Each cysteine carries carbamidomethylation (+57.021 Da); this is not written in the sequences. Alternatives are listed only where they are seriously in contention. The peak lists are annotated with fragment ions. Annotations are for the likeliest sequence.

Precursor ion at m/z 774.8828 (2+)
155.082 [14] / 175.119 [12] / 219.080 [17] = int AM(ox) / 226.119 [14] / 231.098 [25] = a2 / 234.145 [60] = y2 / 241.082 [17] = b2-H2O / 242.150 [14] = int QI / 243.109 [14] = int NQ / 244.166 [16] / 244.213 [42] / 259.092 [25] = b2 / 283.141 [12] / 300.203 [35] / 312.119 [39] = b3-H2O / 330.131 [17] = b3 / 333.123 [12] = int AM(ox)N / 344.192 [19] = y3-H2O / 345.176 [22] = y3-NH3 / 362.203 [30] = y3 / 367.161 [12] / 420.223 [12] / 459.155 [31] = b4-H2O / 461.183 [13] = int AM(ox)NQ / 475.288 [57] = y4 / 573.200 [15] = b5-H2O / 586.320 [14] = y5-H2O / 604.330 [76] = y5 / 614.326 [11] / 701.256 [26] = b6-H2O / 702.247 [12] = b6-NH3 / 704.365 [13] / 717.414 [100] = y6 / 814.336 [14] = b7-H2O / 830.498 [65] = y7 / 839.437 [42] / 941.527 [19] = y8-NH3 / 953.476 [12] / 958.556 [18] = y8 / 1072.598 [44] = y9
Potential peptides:
* EEAM(ox)NQIIELQSK: secure
Modified residues: oxidation on M4
Precursor error: +0.6 ppm
Matched intensity: 77%
Cleavages seen: 10 of 12
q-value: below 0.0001
Taxon: Entamoeba histolytica
Stretches of unproven order: S12-K13

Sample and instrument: Source species: Entamoeba histolytica HM-1:IMSS. Experimental condition: strain: HM-1:IMSS; material: trophozoites; genotype: HA-EhRacM overexpression; treatment: DSP crosslinking; medium: BIS medium; extract: anti-HA co-immunoprecipitation eluate. Digestion enzyme: trypsin. The experiment used Orbitrap Fusion Lumos as its mass spectrometer.